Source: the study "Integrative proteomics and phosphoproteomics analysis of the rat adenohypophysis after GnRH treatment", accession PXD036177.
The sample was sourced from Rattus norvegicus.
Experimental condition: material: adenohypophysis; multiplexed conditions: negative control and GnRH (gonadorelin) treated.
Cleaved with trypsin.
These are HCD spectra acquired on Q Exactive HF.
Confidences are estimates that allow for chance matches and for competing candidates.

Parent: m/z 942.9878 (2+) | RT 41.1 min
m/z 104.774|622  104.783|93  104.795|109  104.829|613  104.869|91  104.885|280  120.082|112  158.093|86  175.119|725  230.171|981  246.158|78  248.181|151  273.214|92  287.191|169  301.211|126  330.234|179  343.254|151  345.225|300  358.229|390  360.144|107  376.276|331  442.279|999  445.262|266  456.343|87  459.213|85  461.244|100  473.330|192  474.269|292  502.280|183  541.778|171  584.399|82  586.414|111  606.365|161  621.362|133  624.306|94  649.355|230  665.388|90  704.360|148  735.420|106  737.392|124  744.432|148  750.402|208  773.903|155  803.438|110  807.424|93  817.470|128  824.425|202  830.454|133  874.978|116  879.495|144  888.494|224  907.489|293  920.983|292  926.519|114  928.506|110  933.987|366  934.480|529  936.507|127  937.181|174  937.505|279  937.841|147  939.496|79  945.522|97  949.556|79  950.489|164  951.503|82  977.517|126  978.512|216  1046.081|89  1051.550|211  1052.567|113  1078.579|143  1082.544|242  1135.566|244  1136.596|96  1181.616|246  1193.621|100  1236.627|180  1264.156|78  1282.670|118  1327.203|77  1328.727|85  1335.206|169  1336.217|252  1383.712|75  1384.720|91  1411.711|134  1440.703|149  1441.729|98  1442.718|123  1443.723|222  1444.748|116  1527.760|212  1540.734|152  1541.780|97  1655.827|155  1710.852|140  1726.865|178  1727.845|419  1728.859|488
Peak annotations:
- 175.119: y1 +R
- 246.158: y2 +A
- 345.225: y3 +V
- 474.269: y4 +E
- 704.360: y6 +TE
- 803.438: y7 +V
- 950.489: y8 +F
- 1135.566: y10 +GQ
- 1236.627: y11 +T
- 1383.712: y12 +F
- 1440.703: y13 +G
- 1527.760: y14 +S
- 287.191: b1 +(+229.16)-G
- 358.229: b2 +A
- 445.262: b3 +S
- 502.280: b4 +G
- 649.355: b5 +F
- 750.402: b6 +T
- 807.424: b7 +G
- 1082.544: b9 +QF
- 1181.616: b10 +V
- 1282.670: b11 +T
- 1411.711: b12 +E
- 1540.734: b13 +E
- 1710.852: b15 +VA
- 158.093: y1-NH3
- 330.234: a2
- 621.362: a5
- 933.987: precursor-H2O²⁺
- 934.480: precursor-NH3²⁺
- 459.213: int. VTEE
- 120.082: Imm-F
- 230.171: tag ion
- 1384.720: y12 13C
Potential peptides:
1. (+229.16)-GASGFTGQFVTEEVAR 99%
Modified residues: a TMT 6/10/11-plex tag on the N-terminus
Elemental formula: C80[13C]4H130N21[15N]O27
Mass error: +1.6 ppm
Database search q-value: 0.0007
Species: Rattus norvegicus
Cleavage: one end was not made by the enzyme